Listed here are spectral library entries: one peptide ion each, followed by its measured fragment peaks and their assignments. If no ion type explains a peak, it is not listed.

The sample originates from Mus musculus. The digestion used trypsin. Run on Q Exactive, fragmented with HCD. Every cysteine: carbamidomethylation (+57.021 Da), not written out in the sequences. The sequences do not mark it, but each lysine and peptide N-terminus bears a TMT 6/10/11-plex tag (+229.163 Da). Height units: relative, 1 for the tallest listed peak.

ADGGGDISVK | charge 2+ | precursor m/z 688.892
230.1703; 1.00 tag ion
273.2122; 0.13 a1
301.2072; 0.16 b1
376.2758; 0.49 y1
416.2346; 0.53 b2
473.2566; 0.05 b3
475.3446; 0.13 y2
530.2762; 0.06 b4
562.3773; 0.21 y3
675.4600; 0.29 y4
702.3257; 0.62 b6
815.4104; 0.09 b7
884.4274; 0.10 b8-H2O
902.4432; 0.12 b8
961.5511; 0.17 y8
1001.5109; 0.07 b9
Chance of being right: 0.99